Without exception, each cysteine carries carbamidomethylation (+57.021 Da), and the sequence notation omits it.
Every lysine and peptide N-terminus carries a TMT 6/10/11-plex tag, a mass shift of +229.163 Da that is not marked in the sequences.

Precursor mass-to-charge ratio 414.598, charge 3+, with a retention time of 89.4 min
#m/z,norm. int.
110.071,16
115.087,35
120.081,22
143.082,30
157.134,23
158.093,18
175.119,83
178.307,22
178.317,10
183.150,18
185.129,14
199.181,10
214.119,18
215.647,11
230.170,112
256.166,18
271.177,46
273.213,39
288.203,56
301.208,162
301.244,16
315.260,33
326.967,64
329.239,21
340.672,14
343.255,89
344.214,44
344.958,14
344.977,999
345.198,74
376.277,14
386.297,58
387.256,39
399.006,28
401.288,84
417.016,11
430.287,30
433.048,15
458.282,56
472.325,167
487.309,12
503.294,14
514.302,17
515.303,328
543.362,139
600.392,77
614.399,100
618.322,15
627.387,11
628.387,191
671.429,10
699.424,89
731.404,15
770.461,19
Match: DIGLAAAILR
Certainty: 0.99
Runners-up: none
Chemical formula: C53[13C]4H101N14[15N]O15; Theoretical neutral mass: 1240.7706 Da; Backbone bonds with an ion: 9 of 9; Observed mass: 1240.772 Da; Residues whose order the peaks leave open: none
Peak assignments: y1 at 175.119, y2 at 288.203, y3 at 401.288, y4 at 472.325, y5 at 543.362, y6 at 614.399, b1 at 345.198, b2 at 458.282, b3 at 515.303, b4 at 628.387, b5 at 699.424, b6 at 770.461, y1-NH3 at 158.093, y2-NH3 at 271.177, a2 at 430.287, a3 at 487.309, a4 at 600.392, a5 at 671.429, internal AA-CO at 115.087, internal AA at 143.082, internal LA-CO at 157.134, internal LA at 185.129, internal AAA at 214.119, internal LAA at 256.166, cleaved tag at 230.170

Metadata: Origin (species): Arabidopsis thaliana. Sample conditions: strain: Col-4; material: seedlings; genotype: wild type; medium: half-strength Murashige and Skoog, 1% sucrose, agar; fraction: 5. Digested with trypsin. MS/MS on Orbitrap Fusion Lumos, fragmentation by HCD.